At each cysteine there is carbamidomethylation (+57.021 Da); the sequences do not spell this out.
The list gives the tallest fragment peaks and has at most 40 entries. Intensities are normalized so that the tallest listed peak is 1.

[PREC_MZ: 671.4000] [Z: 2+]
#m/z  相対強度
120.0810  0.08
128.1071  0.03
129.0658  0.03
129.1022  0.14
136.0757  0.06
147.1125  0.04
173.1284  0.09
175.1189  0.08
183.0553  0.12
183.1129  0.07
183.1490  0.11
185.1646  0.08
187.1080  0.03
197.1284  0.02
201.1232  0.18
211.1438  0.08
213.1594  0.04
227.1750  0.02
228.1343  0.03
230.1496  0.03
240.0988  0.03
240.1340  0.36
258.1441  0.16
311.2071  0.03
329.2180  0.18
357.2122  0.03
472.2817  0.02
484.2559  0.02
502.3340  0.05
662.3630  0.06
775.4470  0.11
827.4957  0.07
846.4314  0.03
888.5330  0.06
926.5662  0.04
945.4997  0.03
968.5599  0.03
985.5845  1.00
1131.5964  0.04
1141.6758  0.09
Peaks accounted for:
175.1189  y1 +R
502.3340  y4 +LLT
662.3630  y5 +C
775.4470  y6 +L
888.5330  y7 +L
985.5845  y8 +P
1141.6758  y10 +GV
201.1232  b2 +VT
258.1441  b3 +G
357.2122  b4 +V
968.5599  y8-NH3
183.1129  b2-H2O
240.1340  b3-H2O
173.1284  a2
230.1496  a3
329.2180  a4
183.1490  internal PL-CO
197.1284  internal VP
211.1438  internal PL
227.1750  internal LL
484.2559  internal PLLC
Candidate peptides:
#1 VTGVPLLCLLTR	almost certain, 99%
Modified residues: only the fixed ones
Calculated mass: 1340.7850 Da
Precursor error: +0.3 ppm
Matched intensity: 75%
Backbone bonds with an ion: 8 of 11
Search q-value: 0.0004
Order taken from the database: V1-T2, L9-T11

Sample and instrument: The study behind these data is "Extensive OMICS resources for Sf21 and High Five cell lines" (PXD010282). The study covers Spodoptera frugiperda and Trichoplusia ni. Sample conditions: strain: Sf21; material: cells; extract: tryptic peptides, high pH reversed-phase prefractionated; method: MaxQuant Andromeda peak list, HCD FTMS. Proteolytic enzyme: trypsin. Note that fragments of known charge are reported as if singly charged.